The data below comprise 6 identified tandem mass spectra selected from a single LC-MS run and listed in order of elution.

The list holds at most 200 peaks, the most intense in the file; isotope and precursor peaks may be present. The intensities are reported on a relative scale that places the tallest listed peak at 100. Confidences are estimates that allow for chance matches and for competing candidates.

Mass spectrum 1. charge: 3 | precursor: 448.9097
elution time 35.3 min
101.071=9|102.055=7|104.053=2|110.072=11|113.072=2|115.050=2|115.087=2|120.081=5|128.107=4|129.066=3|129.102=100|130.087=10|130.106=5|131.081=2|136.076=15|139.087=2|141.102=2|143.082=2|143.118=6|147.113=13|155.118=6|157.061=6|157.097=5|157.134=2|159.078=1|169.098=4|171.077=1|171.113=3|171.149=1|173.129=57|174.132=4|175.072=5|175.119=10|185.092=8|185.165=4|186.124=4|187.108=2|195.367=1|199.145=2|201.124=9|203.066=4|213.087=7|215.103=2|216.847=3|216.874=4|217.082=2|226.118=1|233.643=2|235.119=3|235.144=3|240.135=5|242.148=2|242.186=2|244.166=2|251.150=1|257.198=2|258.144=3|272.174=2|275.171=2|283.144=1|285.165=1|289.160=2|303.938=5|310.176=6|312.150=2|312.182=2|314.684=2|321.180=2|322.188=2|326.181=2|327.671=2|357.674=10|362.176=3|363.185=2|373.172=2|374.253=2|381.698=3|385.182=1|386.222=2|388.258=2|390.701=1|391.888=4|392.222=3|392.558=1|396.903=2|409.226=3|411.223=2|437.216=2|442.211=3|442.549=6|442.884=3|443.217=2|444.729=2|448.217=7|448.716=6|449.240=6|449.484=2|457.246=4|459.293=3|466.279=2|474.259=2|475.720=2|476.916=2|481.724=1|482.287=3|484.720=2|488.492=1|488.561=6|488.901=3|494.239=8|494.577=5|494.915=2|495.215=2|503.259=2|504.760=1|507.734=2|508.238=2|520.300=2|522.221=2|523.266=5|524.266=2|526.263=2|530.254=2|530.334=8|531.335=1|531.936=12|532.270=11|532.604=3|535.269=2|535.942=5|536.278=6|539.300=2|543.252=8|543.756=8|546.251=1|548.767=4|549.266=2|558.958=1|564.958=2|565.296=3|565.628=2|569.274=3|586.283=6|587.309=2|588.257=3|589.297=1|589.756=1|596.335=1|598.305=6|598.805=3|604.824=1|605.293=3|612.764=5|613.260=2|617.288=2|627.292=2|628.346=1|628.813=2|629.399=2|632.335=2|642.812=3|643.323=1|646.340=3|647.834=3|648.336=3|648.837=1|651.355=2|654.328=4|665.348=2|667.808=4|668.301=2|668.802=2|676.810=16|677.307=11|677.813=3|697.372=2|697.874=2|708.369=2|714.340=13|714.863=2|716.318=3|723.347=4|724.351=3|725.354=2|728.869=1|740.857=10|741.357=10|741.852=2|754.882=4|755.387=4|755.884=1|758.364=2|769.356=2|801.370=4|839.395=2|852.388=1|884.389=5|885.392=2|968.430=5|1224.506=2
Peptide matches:
- KNSEEQVAALQK (fairly confident)
Elemental formula: C56H97N17O21 | Precursor mass error: +2.1 ppm | Source protein: Golgin subfamily A member 4 (Golga4, Q91VW5) | Protein positions: 492-503 | Species: Mus musculus
Identified fragments:
- 101.071: imm Q
- 102.055: imm E
- 113.072: b2-H2O^2
- 129.102: y1-H2O
- 130.087: y1-NH3
- 130.106: y1-H2O+i
- 147.113: y1
- 226.118: b2-NH3
- 258.144: y2-NH3
- 275.171: y2
- 388.258: y3
- 459.293: y4
- 530.334: y5
- 531.335: y5+i
- 629.399: y6
- 716.318: b6

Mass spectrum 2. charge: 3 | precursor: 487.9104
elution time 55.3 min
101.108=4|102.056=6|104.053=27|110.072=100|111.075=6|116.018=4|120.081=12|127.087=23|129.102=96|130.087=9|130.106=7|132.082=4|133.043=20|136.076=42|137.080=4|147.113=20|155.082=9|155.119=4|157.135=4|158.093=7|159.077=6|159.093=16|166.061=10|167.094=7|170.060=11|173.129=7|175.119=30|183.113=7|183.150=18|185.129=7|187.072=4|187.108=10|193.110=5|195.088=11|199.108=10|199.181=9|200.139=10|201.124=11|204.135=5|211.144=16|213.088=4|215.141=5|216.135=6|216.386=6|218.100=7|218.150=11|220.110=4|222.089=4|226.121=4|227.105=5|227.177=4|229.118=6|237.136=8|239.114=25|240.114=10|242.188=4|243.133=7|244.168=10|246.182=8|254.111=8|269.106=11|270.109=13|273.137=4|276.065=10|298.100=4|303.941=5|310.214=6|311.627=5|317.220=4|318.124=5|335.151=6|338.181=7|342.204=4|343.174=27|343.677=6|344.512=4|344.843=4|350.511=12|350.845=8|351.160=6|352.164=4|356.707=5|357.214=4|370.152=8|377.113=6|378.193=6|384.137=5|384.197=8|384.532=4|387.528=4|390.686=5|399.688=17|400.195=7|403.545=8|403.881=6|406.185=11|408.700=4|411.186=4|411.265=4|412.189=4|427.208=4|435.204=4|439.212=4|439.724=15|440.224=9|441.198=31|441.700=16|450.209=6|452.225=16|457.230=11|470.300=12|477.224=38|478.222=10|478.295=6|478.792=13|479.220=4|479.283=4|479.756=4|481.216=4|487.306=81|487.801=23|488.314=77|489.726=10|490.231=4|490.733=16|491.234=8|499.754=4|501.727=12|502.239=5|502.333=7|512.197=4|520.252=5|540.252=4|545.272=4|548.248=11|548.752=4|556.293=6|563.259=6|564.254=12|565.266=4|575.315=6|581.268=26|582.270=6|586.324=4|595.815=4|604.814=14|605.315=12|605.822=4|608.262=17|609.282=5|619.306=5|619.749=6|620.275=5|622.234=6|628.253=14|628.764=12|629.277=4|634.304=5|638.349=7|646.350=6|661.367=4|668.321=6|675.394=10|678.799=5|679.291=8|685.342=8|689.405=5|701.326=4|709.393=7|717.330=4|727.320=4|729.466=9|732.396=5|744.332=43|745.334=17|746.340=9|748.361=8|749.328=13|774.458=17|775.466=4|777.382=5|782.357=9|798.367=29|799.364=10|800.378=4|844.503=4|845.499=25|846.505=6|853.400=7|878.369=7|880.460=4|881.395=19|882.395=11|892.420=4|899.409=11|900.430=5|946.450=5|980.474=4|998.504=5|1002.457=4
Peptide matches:
- YRHLDMADLEAK (confident)
Elemental formula: C63H100N18O20S | Precursor mass error: +0.8 ppm | Source protein: 2-amino-3-ketobutyrate coenzyme A ligase, mitochondrial (Gcat, O88986) | Protein positions: 173-184 | Species: Mus musculus
Identified fragments:
- 101.108: imm K
- 102.056: imm E
- 104.053: imm M
- 110.072: imm H
- 111.075: imm H+i
- 129.102: y1-H2O
- 130.087: y1-NH3
- 130.106: y1-H2O+i
- 136.076: imm Y
- 137.080: imm Y+i
- 147.113: y1
- 200.139: y2-H2O
- 201.124: y2-NH3
- 218.150: y2
- 229.118: b3^2
- 343.174: b5^2
- 343.677: b5^2+i
- 399.688: b6-H2O^2
- 435.204: b7-H2O^2
- 457.230: b3
- 501.727: b8^2
- 668.321: b5-NH3
- 685.342: b5
- 777.382: y7
- 798.367: b6-H2O
- 799.364: b6-H2O+i
- 1002.457: b8
Probably co-isolated: THMHDLKDVTC(cam)DVHYENYR, 5+, precursor 487.42. Ions: y1 175.119, b2 239.114, y2 338.181, b3 370.152, y3 452.225, y4 581.268, y5 744.332, y6 881.395

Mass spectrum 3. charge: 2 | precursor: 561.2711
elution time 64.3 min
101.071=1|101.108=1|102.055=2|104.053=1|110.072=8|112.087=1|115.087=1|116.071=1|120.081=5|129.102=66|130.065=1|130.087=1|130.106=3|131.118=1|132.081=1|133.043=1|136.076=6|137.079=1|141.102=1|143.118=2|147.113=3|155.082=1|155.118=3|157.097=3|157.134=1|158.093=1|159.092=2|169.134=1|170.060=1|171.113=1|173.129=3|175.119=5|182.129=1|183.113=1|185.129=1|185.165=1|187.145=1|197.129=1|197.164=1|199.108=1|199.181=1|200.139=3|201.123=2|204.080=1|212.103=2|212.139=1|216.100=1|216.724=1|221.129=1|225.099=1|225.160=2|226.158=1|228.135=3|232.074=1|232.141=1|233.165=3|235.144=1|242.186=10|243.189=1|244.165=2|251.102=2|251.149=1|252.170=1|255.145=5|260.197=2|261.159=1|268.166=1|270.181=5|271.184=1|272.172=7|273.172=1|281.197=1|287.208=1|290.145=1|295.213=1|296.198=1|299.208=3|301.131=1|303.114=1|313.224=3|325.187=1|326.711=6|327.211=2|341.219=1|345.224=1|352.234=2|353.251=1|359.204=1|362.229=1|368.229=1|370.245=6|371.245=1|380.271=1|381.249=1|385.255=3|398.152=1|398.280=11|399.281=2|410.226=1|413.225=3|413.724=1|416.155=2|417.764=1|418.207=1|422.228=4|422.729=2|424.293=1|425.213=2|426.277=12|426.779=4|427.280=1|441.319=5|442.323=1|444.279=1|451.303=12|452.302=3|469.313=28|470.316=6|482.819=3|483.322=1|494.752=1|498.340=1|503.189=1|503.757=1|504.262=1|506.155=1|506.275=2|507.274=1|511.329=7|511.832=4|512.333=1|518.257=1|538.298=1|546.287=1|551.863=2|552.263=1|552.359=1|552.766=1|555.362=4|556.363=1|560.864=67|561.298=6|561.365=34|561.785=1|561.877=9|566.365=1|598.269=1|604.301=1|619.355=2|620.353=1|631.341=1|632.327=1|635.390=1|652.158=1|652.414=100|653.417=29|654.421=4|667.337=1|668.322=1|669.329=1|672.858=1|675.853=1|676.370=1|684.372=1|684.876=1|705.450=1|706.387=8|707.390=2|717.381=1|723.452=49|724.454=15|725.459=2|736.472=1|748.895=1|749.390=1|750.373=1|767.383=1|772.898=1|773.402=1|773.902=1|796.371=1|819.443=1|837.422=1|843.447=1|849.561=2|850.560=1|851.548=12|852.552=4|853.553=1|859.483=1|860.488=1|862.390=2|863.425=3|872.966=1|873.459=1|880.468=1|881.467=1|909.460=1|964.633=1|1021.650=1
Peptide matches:
- DYHSLFSPR (fairly confident)
Elemental formula: C51H72N14O15 | Precursor mass error: -2.2 ppm | Source protein: Paxillin (Pxn, Q8VI36) | Protein positions: 408-416 | Species: Mus musculus
Identified fragments:
- 110.072: imm H
- 112.087: imm R-NH3
- 120.081: imm F
- 136.076: imm Y
- 137.079: imm Y+i
- 158.093: y1-NH3
- 175.119: y1
- 251.102: a2
- 255.145: y2-NH3
- 272.172: y2
- 359.204: y3
- 413.225: y7-H2O^2
- 413.724: y7-H2O^2+i
- 416.155: b3
- 422.228: y7^2
- 422.729: y7^2+i
- 494.752: y8-H2O^2
- 503.189: b4
- 503.757: y8^2
- 504.262: y8^2+i
- 506.275: y4
- 507.274: y4+i
- 552.263: precursor-H2O^2
- 552.766: precursor-H2O^2+i
- 619.355: y5
- 620.353: y5+i
- 706.387: y6
- 707.390: y6+i
- 843.447: y7
Probably co-isolated: VGLKAPGIIPR, 2+, precursor 560.86. Ions: b2 157.097, b3 270.181, y3 385.255, b5 469.313, y4 498.340, y5 555.362, b6 566.365, y6 652.414, y7 723.452, b8 736.472, b9 849.561, y8 851.548, y9 964.633, y10 1021.650

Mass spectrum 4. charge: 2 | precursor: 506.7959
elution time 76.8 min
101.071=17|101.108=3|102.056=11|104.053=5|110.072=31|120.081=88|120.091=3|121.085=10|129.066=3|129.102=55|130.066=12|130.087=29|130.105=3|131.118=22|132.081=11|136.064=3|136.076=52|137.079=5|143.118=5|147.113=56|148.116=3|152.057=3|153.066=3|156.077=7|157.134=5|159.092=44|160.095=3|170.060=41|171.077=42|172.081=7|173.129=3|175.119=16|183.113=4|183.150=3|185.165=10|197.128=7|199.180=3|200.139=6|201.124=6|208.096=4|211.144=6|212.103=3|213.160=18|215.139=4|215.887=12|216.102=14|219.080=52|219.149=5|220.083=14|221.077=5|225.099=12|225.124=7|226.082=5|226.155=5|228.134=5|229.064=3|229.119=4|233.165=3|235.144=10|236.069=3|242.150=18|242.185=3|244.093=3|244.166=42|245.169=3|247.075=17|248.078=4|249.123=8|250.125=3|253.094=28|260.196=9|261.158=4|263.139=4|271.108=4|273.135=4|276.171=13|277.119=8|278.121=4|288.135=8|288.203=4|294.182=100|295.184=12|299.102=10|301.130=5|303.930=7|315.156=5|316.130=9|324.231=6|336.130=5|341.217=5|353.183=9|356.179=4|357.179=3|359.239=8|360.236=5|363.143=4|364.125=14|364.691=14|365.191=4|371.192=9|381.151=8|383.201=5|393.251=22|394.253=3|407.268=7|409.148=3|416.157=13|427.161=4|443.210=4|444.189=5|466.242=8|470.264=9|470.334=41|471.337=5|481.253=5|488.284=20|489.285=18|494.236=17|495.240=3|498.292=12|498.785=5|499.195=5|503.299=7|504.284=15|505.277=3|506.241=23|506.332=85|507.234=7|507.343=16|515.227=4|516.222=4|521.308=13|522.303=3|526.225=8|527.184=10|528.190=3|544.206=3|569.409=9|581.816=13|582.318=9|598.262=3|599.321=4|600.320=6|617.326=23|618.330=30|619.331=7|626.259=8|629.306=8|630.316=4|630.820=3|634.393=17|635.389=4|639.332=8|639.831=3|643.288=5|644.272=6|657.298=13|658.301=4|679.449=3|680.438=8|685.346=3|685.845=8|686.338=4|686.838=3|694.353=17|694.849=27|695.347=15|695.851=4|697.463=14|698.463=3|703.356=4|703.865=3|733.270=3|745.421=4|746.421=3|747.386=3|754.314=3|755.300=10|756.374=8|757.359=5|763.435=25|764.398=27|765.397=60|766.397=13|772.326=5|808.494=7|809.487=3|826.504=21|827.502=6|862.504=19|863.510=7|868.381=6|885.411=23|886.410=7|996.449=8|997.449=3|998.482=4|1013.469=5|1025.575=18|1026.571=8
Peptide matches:
- WEQVPLIK (confident)
Elemental formula: C49H77N11O12 | Precursor mass error: +1.9 ppm | Source protein: Thymidylate kinase (Dtymk, P97930) | Protein positions: 77-84 | Species: Mus musculus
Identified fragments:
- 101.071: imm Q
- 101.108: imm K
- 102.056: imm E
- 129.102: y1-H2O
- 130.087: y1-NH3
- 130.105: y1-H2O+i
- 147.113: y1
- 148.116: y1+i
- 159.092: imm W
- 160.095: imm W+i
- 242.185: y2-H2O
- 260.196: y2
- 288.135: a2
- 316.130: b2
- 427.161: b3-NH3
- 444.189: b3
- 470.334: y4
- 471.337: y4+i
- 526.225: b4-NH3
- 569.409: y5
- 680.438: y6-NH3
- 697.463: y6
- 698.463: y6+i
- 808.494: y7-H2O
- 826.504: y7
- 827.502: y7+i
Probably co-isolated: LQDHYVELQVFK, 3+, precursor 506.94. Ions: b2 242.150, y2 294.182, b3 357.179, y3 393.251, b4 494.236, y4 521.308, y5 634.393, b5 657.298, b6 756.374, y6 763.435, y7 862.504, b7 885.411, y8 1025.575

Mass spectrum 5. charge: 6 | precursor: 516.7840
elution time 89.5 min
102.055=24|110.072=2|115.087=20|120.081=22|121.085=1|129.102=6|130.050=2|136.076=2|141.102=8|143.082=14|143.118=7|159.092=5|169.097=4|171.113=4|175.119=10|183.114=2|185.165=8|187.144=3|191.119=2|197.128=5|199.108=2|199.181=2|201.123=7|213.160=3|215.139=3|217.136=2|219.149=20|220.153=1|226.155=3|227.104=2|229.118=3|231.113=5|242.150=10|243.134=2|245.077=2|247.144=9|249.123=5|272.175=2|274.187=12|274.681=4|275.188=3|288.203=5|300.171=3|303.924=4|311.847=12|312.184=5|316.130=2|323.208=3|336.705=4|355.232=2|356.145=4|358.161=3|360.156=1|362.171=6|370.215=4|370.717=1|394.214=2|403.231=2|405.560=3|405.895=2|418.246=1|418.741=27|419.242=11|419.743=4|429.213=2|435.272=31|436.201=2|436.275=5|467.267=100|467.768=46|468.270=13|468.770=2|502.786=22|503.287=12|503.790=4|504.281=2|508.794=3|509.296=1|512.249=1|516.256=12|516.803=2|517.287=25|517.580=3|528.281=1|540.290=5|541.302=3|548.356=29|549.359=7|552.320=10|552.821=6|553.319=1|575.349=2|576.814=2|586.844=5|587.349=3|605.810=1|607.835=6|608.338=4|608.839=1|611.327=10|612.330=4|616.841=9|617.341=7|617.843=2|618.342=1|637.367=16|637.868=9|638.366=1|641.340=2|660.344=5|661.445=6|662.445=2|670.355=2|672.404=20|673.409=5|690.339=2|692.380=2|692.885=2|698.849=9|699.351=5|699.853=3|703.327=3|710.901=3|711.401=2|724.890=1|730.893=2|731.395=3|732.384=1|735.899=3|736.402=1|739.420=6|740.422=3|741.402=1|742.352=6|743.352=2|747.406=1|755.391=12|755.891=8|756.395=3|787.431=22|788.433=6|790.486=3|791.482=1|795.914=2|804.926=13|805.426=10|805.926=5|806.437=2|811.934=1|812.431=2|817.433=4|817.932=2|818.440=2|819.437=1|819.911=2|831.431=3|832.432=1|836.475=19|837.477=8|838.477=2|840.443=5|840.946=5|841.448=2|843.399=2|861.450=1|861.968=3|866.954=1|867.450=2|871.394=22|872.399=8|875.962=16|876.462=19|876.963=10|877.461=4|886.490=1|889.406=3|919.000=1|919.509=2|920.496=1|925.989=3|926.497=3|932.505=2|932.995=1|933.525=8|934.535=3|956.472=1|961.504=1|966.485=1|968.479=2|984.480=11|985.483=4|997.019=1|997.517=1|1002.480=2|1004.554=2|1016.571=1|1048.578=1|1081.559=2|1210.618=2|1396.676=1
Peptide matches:
- AAVLWELHKPFTIEDIEVAPPKAHEVR (confident)
Elemental formula: C144H223N37O39 | Precursor mass error: -0.0 ppm | Source protein: Alcohol dehydrogenase 1 (Adh1, P00329) | Protein positions: 12-38 | Species: Mus musculus
Identified fragments:
- 102.055: imm E
- 110.072: imm H
- 115.087: a2
- 120.081: imm F
- 121.085: imm F+i
- 141.102: internal-AP-CO
- 143.082: b2
- 143.118: internal-AV-CO
- 159.092: imm W
- 169.097: internal-AP
- 171.113: internal-AV
- 175.119: y1
- 185.165: internal-VL-CO
- 187.144: internal-TI-CO
- 197.128: internal-TI-H2O
- 201.123: internal-DI-CO
- 213.160: internal-VL
- 215.139: internal-TI
- 226.155: internal-KP
- 229.118: internal-DI
- 231.113: internal-FT-H2O
- 242.150: b3
- 243.134: internal-EL
- 245.077: internal-ED
- 247.144: y6^3
- 249.123: internal-FT
- 272.175: internal-LW-CO
- 274.187: y2
- 275.188: y2+i
- 300.171: internal-LW
- 311.847: y8^3
- 312.184: y8^3+i
- 316.130: internal-WE
- 323.208: internal-PPK
- 355.232: b4
- 358.161: internal-IED
- 370.215: y6^2
- 370.717: y6^2+i
- 403.231: y3
- 418.741: y7^2
- 419.242: y7^2+i
- 419.743: y7^2+2i
- 429.213: internal-LWE
- 467.267: y8^2
- 467.768: y8^2+i
- 468.270: y8^2+2i
- 468.770: y8^2+3i
- 502.786: y9^2
- 503.287: y9^2+i
- 503.790: y9^2+2i
- 528.281: internal-VLWE
- 540.290: y4
- 552.320: y10^2
- 552.821: y10^2+i
- 553.319: y10^2+2i
- 607.835: y11-H2O^2
- 608.338: y11-H2O^2+i
- 608.839: y11-H2O^2+2i
- 611.327: y5
- 612.330: y5+i
- 616.841: y11^2
- 617.341: y11^2+i
- 617.843: y11^2+2i
- 618.342: y11^2+3i
- 660.344: internal-PPKAHE
- 670.355: b6
- 703.327: internal-PFTIED
- 730.893: y13^2
- 731.395: y13^2+i
- 739.420: y6
- 740.422: y6+i
- 836.475: y7
- 837.477: y7+i
- 838.477: y7+2i
- 866.954: b15-H2O^2
- 867.450: b15-NH3^2
- 875.962: b15^2
- 876.462: b15^2+i
- 876.963: b15^2+2i
- 877.461: b15^2+3i
- 920.496: b8
- 932.505: b16^2
- 933.525: y8
- 934.535: y8+i
- 997.019: b17^2
- 997.517: b17^2+i

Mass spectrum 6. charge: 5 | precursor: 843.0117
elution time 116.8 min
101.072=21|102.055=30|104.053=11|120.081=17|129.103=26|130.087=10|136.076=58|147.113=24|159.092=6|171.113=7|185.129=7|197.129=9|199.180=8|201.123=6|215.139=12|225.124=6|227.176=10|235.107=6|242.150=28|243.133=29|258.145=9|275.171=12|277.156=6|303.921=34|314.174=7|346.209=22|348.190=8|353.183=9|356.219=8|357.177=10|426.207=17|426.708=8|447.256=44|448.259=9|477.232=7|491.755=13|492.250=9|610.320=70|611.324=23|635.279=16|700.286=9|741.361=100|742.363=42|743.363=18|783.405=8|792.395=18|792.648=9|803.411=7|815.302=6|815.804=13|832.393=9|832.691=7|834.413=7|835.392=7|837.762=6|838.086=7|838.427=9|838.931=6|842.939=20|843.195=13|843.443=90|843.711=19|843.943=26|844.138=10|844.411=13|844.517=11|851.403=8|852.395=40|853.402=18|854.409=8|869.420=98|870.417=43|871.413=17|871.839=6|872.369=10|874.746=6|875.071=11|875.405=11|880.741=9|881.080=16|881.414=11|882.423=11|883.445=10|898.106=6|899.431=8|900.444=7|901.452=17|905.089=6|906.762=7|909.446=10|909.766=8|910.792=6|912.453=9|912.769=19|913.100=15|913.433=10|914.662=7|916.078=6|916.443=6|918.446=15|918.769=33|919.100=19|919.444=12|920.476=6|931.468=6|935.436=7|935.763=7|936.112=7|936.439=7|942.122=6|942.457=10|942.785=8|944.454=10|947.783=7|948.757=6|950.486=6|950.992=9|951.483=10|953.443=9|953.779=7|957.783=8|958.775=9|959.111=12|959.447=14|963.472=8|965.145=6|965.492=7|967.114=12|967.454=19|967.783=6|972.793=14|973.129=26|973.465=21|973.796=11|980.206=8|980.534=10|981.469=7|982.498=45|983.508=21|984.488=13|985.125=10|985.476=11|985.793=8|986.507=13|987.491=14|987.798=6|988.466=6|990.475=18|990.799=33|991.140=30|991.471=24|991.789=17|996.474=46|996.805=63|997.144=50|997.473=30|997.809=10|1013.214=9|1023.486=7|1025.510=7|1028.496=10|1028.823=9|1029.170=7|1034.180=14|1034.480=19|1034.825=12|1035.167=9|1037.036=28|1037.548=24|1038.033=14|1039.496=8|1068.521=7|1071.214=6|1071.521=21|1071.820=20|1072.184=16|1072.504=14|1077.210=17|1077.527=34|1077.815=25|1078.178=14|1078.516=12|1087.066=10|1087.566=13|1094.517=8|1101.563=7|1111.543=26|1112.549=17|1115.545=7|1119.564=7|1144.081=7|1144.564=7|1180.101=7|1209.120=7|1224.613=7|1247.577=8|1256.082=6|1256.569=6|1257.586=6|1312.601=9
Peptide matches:
- QLHQSC(cam)QTDDGEDDLKKGTQLLEIYALEIQMYTAQK (fairly confident)
Elemental formula: C180H288N48O64S2 | Precursor mass error: +0.5 ppm | Source protein: COP9 signalosome complex subunit 2 (Cops2, P61202) | Protein positions: 174-209 | Species: Mus musculus
Identified fragments:
- 101.072: a1
- 102.055: imm E
- 104.053: imm M
- 129.103: y1-H2O
- 130.087: y1-NH3
- 136.076: imm Y
- 147.113: y1
- 185.129: internal-AL
- 199.180: internal-LL-CO
- 215.139: internal-LE-CO
- 225.124: b2-NH3
- 227.176: internal-LL
- 235.107: internal-YA
- 242.150: b2
- 243.133: internal-LE
- 258.145: y2-NH3
- 275.171: y2
- 277.156: internal-IY
- 346.209: y3
- 348.190: internal-IYA
- 356.219: internal-LLE
- 426.207: y7-H2O^2
- 426.708: y7-H2O^2+i
- 447.256: y4
- 448.259: y4+i
- 477.232: internal-EIYA
- 491.755: y8^2
- 610.320: y5
- 611.324: y5+i
- 700.286: b12^2
- 741.361: y6
- 742.363: y6+i
- 743.363: y6+2i
- 815.302: b14^2
- 851.403: y7-H2O
- 852.395: y7-NH3
- 853.402: y7-NH3+i
- 854.409: y7-NH3+2i
- 869.420: y7
- 870.417: y7+i
- 871.413: y7+2i
- 880.741: b23^3
- 881.080: b23^3+i
- 881.414: b23^3+2i
- 918.446: b24^3
- 972.793: b25^3
- 973.129: b25^3+i
- 973.465: b25^3+2i
- 973.796: b25^3+3i
- 982.498: y8
- 983.508: y8+i
- 996.474: b26^3
- 996.805: b26^3+i
- 997.144: b26^3+2i
- 997.473: b26^3+3i
- 1094.517: y9-NH3
- 1111.543: y9
- 1112.549: y9+i
- 1247.577: b22-NH3^2
- 1256.082: b22^2

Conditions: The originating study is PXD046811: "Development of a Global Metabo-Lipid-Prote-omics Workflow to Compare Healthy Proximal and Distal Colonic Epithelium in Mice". Sample species: Mus musculus. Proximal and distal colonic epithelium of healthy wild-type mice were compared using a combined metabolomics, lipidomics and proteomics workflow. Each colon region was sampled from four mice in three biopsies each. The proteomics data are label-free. Sample conditions: genotype: wild type; health: healthy. Proteins were subjected to digestion with trypsin. Instrument: Q Exactive HF-X; fragmentation: HCD.